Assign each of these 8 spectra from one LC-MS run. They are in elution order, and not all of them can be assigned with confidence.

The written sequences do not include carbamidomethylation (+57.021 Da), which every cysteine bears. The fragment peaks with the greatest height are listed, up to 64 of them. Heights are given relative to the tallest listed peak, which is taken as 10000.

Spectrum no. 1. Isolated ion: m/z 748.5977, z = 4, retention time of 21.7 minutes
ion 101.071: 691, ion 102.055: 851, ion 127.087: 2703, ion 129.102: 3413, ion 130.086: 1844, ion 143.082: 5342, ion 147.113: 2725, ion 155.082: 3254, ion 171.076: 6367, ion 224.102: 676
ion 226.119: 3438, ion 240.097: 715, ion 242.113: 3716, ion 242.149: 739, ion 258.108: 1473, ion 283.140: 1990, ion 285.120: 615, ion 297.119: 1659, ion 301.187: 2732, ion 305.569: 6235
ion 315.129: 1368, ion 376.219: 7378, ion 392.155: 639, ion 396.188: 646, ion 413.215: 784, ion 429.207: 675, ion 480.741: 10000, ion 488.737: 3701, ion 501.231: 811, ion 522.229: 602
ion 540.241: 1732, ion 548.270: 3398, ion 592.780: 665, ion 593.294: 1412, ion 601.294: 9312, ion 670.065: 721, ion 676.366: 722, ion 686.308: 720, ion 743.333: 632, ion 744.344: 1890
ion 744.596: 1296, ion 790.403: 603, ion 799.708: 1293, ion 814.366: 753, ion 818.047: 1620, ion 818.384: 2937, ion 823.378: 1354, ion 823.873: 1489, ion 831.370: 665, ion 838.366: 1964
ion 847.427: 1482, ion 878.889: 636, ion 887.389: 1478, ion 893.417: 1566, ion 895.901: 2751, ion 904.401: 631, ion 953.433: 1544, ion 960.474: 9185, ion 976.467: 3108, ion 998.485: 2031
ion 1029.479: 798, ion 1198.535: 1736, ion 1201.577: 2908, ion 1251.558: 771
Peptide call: GP(ox)SGPQGPSGPP(ox)GP(ox)KGNSGEP(ox)GAP(ox)GNKGDTGAK
Confidence in the match: very low
Could also be: GP(ox)SGPQGPSGP(ox)P(ox)GPKGNSGEP(ox)GAP(ox)GNKGDTGAK, very low
Too few site-determining ions to place the modification firmly.
Measured neutral mass: 2990.362 Da
Fragment assignments (first sequence):
m/z 101.07: imm Q
m/z 102.06: imm E
m/z 127.09: internal-GP-CO
m/z 129.10: y1-H2O
m/z 130.09: y1-NH3
m/z 143.08: a2
m/z 147.11: y1
m/z 155.08: internal-GP
m/z 171.08: b2
m/z 224.10: internal-SGP-H2O
m/z 226.12: internal-PQ
m/z 240.10: b3-H2O
m/z 242.11: internal-SGP
m/z 242.15: internal-P(ox)K
m/z 258.11: b3
m/z 283.14: internal-GPQ
m/z 285.12: internal-P(ox)GN
m/z 297.12: b4-H2O
m/z 315.13: b4
m/z 376.22: y4
m/z 413.22: internal-P(ox)KGN
m/z 480.74: y10++
m/z 522.23: b6-H2O
m/z 540.24: b6
m/z 548.27: y6
m/z 592.78: y13-NH3++
m/z 601.29: y13++
m/z 676.37: y7
m/z 744.34: prec-NH3++++
m/z 744.60: prec-NH3++++ iso1
m/z 790.40: y8
m/z 814.37: y18-H2O++
m/z 818.05: y27+++
m/z 818.38: y27+++ iso1
m/z 823.38: y18++
m/z 823.87: y18++ iso1
m/z 838.37: b10
m/z 847.43: y9
m/z 887.39: b20-NH3++
m/z 895.90: b20++
m/z 960.47: y10
m/z 1201.58: y13

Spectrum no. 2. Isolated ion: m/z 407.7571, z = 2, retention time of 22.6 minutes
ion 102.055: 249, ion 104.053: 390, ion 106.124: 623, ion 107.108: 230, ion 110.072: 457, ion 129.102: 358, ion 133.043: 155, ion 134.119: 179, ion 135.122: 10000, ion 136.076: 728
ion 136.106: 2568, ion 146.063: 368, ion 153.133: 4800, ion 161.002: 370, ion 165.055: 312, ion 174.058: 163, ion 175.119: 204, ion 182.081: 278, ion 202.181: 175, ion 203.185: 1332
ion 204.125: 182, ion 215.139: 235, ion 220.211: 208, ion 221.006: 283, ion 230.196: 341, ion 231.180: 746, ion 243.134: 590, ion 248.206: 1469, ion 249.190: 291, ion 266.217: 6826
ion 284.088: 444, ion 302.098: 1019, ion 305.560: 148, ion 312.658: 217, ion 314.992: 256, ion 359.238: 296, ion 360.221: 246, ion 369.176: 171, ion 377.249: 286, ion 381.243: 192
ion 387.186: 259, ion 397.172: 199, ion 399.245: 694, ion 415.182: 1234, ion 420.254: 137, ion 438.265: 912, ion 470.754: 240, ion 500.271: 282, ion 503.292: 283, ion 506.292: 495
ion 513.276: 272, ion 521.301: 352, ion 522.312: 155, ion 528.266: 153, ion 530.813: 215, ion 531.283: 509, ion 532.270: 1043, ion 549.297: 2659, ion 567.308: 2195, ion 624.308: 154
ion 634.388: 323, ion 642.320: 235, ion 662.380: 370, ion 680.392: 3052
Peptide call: K(+6)LEGDLK(+6)
Confidence in the match: low
Could also be: K(+6)LEGDIK(+6), low
Mass alone cannot separate the I and L versions.
Measured neutral mass: 813.500 Da
Fragment assignments (first sequence):
m/z 102.06: imm E
m/z 135.12: y1-H2O
m/z 136.11: y1-NH3
m/z 153.13: y1
m/z 215.14: internal-LE-CO
m/z 220.21: a2
m/z 230.20: b2-H2O
m/z 231.18: b2-NH3
m/z 243.13: internal-LE
m/z 248.21: b2
m/z 249.19: y2-NH3
m/z 266.22: y2
m/z 284.09: internal-EGD-H2O
m/z 302.10: internal-EGD
m/z 359.24: b3-H2O
m/z 360.22: b3-NH3
m/z 377.25: b3
m/z 381.24: y3
m/z 399.25: prec-NH3++
m/z 415.18: internal-LEGD
m/z 420.25: y4-H2O
m/z 438.27: y4
m/z 521.30: a5
m/z 531.28: b5-H2O
m/z 532.27: b5-NH3
m/z 549.30: b5
m/z 567.31: y5
m/z 634.39: a6
m/z 662.38: b6
m/z 680.39: y6

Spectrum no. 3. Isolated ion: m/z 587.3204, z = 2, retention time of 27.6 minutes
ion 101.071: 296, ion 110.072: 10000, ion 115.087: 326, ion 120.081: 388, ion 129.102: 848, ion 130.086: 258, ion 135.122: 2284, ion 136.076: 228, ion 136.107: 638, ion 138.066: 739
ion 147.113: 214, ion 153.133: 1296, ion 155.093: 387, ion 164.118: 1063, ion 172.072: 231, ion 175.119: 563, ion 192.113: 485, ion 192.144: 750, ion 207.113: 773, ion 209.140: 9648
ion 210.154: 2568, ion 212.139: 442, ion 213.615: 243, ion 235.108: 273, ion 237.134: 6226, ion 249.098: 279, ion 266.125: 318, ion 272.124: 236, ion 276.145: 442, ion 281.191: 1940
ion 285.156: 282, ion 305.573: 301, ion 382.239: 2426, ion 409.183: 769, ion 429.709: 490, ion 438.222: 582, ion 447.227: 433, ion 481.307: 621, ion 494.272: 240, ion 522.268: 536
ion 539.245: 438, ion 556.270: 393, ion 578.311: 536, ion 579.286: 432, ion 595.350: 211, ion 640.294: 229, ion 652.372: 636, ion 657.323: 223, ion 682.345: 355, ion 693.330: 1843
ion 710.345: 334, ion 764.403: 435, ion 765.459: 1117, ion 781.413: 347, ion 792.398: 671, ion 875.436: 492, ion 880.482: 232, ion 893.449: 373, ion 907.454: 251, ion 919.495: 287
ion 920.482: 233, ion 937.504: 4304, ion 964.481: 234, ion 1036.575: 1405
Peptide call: HVGDLGNVTAGK(+6)
Confidence in the match: high
Theoretical neutral mass: 1172.6245 Da
Backbone bonds with an ion: 11 of 11
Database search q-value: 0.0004
Protein: Superoxide dismutase [Cu-Zn] (Sod1, P08228)
Protein's organism: Mus musculus
Measured neutral mass: 1172.626 Da
Fragment assignments:
m/z 110.07: imm H
m/z 135.12: y1-H2O
m/z 136.11: y1-NH3
m/z 153.13: y1
m/z 172.07: internal-GN
m/z 192.14: y2-H2O
m/z 209.14: a2
m/z 210.15: y2
m/z 237.13: b2
m/z 272.12: internal-VGD
m/z 276.15: b3-H2O
m/z 281.19: y3
m/z 285.16: internal-LGN
m/z 382.24: y4
m/z 409.18: b4
m/z 438.22: b9-H2O++
m/z 447.23: b9++
m/z 481.31: y5
m/z 494.27: a5
m/z 522.27: b5
m/z 578.31: prec-H2O++
m/z 579.29: b6
m/z 595.35: y6
m/z 652.37: y7
m/z 693.33: b7
m/z 764.40: a8
m/z 765.46: y8
m/z 792.40: b8
m/z 875.44: b9-H2O
m/z 880.48: y9
m/z 893.45: b9
m/z 919.50: y10-H2O
m/z 920.48: y10-NH3
m/z 937.50: y10
m/z 964.48: b10
m/z 1036.58: y11

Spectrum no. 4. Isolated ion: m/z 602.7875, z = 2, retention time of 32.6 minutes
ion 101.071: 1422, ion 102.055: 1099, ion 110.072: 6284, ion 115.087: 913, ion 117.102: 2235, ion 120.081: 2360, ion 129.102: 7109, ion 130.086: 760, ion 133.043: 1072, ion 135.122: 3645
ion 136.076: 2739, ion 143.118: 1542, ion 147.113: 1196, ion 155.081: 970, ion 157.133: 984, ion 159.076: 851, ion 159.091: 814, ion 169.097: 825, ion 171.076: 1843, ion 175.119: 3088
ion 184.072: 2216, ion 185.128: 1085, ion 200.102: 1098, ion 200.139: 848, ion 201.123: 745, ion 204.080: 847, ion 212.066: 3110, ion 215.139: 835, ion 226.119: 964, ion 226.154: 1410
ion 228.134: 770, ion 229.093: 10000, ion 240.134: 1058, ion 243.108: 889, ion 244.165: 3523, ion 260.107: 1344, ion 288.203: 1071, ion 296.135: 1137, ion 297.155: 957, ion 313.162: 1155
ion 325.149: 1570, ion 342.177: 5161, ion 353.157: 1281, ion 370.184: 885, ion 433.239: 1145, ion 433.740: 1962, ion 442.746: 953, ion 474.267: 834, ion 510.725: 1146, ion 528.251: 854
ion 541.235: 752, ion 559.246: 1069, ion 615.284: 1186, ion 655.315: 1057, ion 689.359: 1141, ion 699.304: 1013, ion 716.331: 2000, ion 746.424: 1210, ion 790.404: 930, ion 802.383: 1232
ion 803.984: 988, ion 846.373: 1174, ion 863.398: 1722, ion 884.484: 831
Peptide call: NNLFTSSAGHR(cit)
Confidence in the match: fairly high
Theoretical neutral mass: 1203.5632 Da
Backbone bonds with an ion: 7 of 10
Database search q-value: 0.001
Protein: Collagen alpha-3(VI) chain (Col6a3, E9PWQ3)
Protein's organism: Mus musculus
Measured neutral mass: 1203.560 Da
Fragment assignments:
m/z 110.07: imm H
m/z 120.08: imm F
m/z 159.08: y1-NH3
m/z 212.07: b2-NH3
m/z 229.09: b2
m/z 296.14: y2-NH3
m/z 313.16: y2
m/z 325.15: b3-NH3
m/z 342.18: b3
m/z 353.16: y3-NH3
m/z 370.18: y3
m/z 528.25: y5
m/z 615.28: y6
m/z 699.30: y7-NH3
m/z 716.33: y7
m/z 846.37: y8-NH3
m/z 863.40: y8

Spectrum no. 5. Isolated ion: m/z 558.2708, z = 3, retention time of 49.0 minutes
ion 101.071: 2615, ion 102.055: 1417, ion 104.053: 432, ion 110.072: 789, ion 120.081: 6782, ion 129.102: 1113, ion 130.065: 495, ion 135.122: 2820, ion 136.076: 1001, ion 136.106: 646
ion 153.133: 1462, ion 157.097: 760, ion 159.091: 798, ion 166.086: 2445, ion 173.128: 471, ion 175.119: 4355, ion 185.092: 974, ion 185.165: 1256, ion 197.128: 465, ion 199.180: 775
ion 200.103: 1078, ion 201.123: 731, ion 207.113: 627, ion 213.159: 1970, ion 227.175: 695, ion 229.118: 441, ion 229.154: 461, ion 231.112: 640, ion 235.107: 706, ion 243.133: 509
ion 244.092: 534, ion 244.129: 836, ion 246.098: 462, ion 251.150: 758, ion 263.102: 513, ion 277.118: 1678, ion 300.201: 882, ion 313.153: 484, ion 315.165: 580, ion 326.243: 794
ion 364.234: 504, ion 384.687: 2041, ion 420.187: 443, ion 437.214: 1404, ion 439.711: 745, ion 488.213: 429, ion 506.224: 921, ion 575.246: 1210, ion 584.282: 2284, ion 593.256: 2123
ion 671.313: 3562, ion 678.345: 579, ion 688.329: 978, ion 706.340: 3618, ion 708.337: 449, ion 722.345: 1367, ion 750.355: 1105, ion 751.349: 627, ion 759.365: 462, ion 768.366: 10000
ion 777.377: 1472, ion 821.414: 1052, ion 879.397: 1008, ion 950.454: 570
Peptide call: KDFDSLAQPSFFDR
Confidence in the match: high
Theoretical neutral mass: 1671.7893 Da
Backbone bonds with an ion: 10 of 13
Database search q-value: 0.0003
Protein: Collagen alpha-2(VI) chain (Col6a2, Q02788)
Protein's organism: Mus musculus
Measured neutral mass: 1671.791 Da
Fragment assignments:
m/z 101.07: imm Q
m/z 120.08: imm F
m/z 157.10: internal-PS-CO
m/z 173.13: internal-SL-CO
m/z 175.12: y1
m/z 185.09: internal-PS
m/z 200.10: internal-AQ
m/z 201.12: internal-SL
m/z 207.11: internal-SF-CO
m/z 235.11: internal-SF
m/z 244.13: b2
m/z 263.10: internal-DF
m/z 384.69: y6++
m/z 420.19: y3-NH3
m/z 437.21: y3
m/z 439.71: y7-H2O++
m/z 488.21: b4-H2O
m/z 506.22: b4
m/z 575.25: b5-H2O
m/z 584.28: y4
m/z 593.26: b5
m/z 671.31: y5
m/z 678.35: a6
m/z 688.33: b6-H2O
m/z 706.34: b6
m/z 750.36: y6-H2O
m/z 759.37: b7-H2O
m/z 768.37: y6
m/z 777.38: b7
m/z 879.40: y7-NH3

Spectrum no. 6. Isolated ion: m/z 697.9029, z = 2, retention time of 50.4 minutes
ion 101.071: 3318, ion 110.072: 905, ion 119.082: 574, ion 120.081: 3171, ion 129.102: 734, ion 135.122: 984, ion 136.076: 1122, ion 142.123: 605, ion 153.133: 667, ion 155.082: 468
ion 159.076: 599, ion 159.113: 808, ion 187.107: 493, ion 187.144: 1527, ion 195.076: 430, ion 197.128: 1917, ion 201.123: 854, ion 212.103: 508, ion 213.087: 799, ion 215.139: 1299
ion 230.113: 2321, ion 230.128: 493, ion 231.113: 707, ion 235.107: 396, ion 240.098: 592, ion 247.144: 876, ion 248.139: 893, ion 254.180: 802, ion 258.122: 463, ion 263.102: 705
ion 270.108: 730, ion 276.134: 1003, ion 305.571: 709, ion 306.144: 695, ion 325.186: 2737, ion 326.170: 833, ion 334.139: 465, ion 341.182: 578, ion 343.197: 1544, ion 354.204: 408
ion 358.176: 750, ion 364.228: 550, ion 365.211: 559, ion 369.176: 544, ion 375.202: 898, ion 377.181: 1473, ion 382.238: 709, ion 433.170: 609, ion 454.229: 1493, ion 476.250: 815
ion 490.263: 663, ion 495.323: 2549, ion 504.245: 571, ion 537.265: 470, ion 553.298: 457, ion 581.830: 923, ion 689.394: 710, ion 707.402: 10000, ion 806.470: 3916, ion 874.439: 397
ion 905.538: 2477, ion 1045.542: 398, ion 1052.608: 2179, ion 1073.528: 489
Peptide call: ITQFVVPDLQTK(+6)
Confidence in the match: high
Theoretical neutral mass: 1393.7912 Da
Backbone bonds with an ion: 9 of 11
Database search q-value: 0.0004
Protein: Titin (Ttn, A2ASS6)
Protein's organism: Mus musculus
Measured neutral mass: 1393.791 Da
Fragment assignments:
m/z 101.07: imm Q
m/z 120.08: imm F
m/z 135.12: y1-H2O
m/z 153.13: y1
m/z 187.14: a2
m/z 197.13: b2-H2O
m/z 212.10: internal-TQ-H2O
m/z 213.09: internal-PD
m/z 215.14: b2
m/z 230.11: internal-TQ
m/z 247.14: internal-FV
m/z 248.14: internal-QF-CO
m/z 254.18: y2
m/z 276.13: internal-QF
m/z 325.19: b3-H2O
m/z 326.17: b3-NH3
m/z 343.20: b3
m/z 354.20: y6++
m/z 364.23: y3-H2O
m/z 365.21: y3-NH3
m/z 375.20: internal-QFV
m/z 377.18: internal-TQF
m/z 382.24: y3
m/z 454.23: internal-PDLQ
m/z 476.25: internal-TQFV
m/z 490.26: b4
m/z 495.32: y4
m/z 581.83: y10-H2O++
m/z 689.39: prec-NH3++
m/z 707.40: y6
m/z 806.47: y7
m/z 905.54: y8
m/z 1052.61: y9

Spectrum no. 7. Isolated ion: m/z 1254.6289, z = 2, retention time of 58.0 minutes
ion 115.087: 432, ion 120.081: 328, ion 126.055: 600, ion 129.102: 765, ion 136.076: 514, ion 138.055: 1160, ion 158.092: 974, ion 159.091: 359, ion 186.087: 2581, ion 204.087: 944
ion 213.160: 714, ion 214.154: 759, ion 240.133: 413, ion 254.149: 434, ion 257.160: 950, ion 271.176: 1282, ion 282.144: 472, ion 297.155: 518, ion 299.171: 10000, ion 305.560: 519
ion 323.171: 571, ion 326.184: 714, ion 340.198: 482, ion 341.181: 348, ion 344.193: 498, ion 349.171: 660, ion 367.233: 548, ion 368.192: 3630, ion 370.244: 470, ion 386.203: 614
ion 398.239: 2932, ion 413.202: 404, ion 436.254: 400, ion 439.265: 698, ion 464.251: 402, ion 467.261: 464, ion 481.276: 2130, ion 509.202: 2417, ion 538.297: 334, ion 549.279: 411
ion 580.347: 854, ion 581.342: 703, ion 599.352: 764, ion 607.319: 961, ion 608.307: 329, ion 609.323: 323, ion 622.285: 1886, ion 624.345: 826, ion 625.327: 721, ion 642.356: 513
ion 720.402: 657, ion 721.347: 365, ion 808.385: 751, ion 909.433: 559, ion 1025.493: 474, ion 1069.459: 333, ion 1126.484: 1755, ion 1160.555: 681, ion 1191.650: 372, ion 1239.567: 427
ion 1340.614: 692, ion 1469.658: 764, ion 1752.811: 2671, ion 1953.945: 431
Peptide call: N(deam)AIVRSLPSVETLGCTSVICSDK as its M+1 isotope
Confidence in the match: low
Could also be: NAIVRSLPSVETLGCTSVICSDK as its M+2 isotope, very low
The extra dalton could be deamidation or an isotope peak.
Measured neutral mass: 2507.243 Da (M+1 peak)
Fragment assignments (first sequence):
m/z 129.10: y1-H2O
m/z 282.14: b3-H2O
m/z 349.17: y3
m/z 413.20: internal-PSVE
m/z 509.20: y4
m/z 538.30: b5-NH3
m/z 622.29: y5
m/z 624.35: b6-H2O
m/z 625.33: b6-NH3
m/z 642.36: b6
m/z 721.35: y6
m/z 808.39: y7
m/z 909.43: y8
m/z 1069.46: y9
m/z 1126.48: y10
m/z 1239.57: y11
m/z 1340.61: y12
m/z 1469.66: y13
m/z 1752.81: y16

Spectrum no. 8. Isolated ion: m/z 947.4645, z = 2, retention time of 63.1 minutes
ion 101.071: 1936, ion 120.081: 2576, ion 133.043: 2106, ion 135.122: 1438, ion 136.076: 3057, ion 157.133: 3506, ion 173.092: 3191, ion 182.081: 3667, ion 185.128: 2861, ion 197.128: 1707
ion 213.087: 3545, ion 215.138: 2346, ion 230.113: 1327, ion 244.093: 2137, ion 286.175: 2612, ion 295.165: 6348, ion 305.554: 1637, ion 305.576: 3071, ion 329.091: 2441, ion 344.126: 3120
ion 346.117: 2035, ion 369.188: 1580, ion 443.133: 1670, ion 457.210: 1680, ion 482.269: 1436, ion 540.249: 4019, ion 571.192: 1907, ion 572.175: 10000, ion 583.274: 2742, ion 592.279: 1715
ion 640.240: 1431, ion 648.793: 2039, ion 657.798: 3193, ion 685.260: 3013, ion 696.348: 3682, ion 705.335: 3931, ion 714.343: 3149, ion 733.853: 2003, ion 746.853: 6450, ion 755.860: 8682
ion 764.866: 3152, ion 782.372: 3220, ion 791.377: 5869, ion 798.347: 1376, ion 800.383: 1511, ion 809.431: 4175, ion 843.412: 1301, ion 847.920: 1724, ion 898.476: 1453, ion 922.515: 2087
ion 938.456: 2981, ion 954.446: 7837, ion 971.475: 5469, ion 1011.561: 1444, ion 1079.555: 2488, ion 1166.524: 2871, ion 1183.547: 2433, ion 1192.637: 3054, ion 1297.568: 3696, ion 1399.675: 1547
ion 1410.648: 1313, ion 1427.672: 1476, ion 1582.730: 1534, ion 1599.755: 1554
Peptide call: QGCNEILRPDMLTALY
Confidence in the match: high
Theoretical neutral mass: 1892.9125 Da
Backbone bonds with an ion: 10 of 15
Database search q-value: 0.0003
Protein: Nebulin (Neb, A0A571BF58)
Protein's organism: Mus musculus
Measured neutral mass: 1892.914 Da
Fragment assignments:
m/z 101.07: a1
m/z 133.04: imm C(cam)
m/z 136.08: imm Y
m/z 157.13: internal-AL-CO
m/z 173.09: internal-TA
m/z 182.08: y1
m/z 185.13: internal-AL
m/z 197.13: internal-LT-H2O
m/z 213.09: internal-PD
m/z 215.14: internal-LT
m/z 244.09: internal-NE
m/z 286.18: internal-LTA
m/z 295.17: y2
m/z 329.09: b3-NH3
m/z 344.13: internal-PDM
m/z 346.12: b3
m/z 369.19: internal-RPD
m/z 443.13: b4-NH3
m/z 457.21: internal-PDML
m/z 482.27: internal-LRPD
m/z 571.19: b5-H2O
m/z 572.18: b5-NH3
m/z 583.27: b10-H2O++
m/z 592.28: b10++
m/z 648.79: b11-H2O++
m/z 657.80: b11++
m/z 685.26: b6-NH3
m/z 705.34: b12-H2O++
m/z 714.34: b12++
m/z 755.86: b13-H2O++
m/z 764.87: b13++
m/z 791.38: b14-H2O++
m/z 798.35: b7-NH3
m/z 800.38: b14++
m/z 847.92: b15-H2O++
m/z 938.46: prec-H2O++
m/z 954.45: b8-NH3
m/z 971.48: b8
m/z 1079.56: y9
m/z 1166.52: b10-NH3
m/z 1183.55: b10
m/z 1192.64: y10
m/z 1297.57: b11-NH3
m/z 1399.68: a12
m/z 1410.65: b12-NH3
m/z 1427.67: b12
m/z 1582.73: b14-NH3
m/z 1599.76: b14

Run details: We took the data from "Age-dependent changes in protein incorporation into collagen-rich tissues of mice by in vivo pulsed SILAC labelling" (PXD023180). Species sampled: Mus musculus. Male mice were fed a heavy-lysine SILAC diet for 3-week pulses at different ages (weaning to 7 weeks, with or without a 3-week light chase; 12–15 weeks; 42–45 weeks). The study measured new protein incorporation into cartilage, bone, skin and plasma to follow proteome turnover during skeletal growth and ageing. Experimental condition: treatment: pulsed SILAC heavy lysine diet. enzyme=trypsin. Ions fragmented via HCD.